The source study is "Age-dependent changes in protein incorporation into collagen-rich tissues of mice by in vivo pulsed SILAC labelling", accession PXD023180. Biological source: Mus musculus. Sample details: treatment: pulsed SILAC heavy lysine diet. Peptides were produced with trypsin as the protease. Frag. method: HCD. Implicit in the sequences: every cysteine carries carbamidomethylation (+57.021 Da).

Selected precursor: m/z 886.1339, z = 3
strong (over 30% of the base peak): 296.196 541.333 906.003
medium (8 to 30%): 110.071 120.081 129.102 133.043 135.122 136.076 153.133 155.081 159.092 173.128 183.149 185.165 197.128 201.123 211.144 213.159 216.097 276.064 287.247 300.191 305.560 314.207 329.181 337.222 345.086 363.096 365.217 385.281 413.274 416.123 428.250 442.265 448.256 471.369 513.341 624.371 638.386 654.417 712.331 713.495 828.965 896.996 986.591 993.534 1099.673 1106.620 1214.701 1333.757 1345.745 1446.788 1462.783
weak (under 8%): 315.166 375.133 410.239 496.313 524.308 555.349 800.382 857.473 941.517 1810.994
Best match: LSLVCDSAPGPITMDLTGDLEALK[Label:13C(6)]K[Label:13C(6)] [0.99]
Elemental formula: C102[13C]12H194N28O39S2
Calculated mass: 2655.3902 Da
Bonds covered: 16 of 24
Protein: Rho GDP-dissociation inhibitor 2 (Arhgdib, Q61599)
Location: 71-95
Protein's organism: Mus musculus
Precursor neutral mass: 2655.380 Da
Order not shown by the fragments: L1-S2, C5-S7, P11-I12, T17-D19, L20-E21, A22-L23
Annotation:
immonium C(cam): 133.04
y1-H2O: 135.12
y1: 153.13
internal PG: 155.08
a2: 173.13
internal PI-CO: 183.15
internal LV-CO: 185.17
b2: 201.12
internal PI: 211.14
internal LV: 213.16
internal CD: 276.06
y2: 287.25
b3-H2O: 296.20
internal SLV: 300.19
b3: 314.21
internal CDS-H2O: 345.09
internal CDS: 363.10
internal PGPI: 365.22
internal VCD: 375.13
a4: 385.28
b4: 413.27
y4: 471.37
y10-H2O++: 541.33
y6: 713.50
y15++: 828.97
y16++: 857.47
y17-H2O++: 897.00
y17++: 906.00
y18++: 941.52
y9: 986.59
y10: 1099.67
y11: 1214.70
y12: 1345.75
y13: 1446.79
y17: 1810.99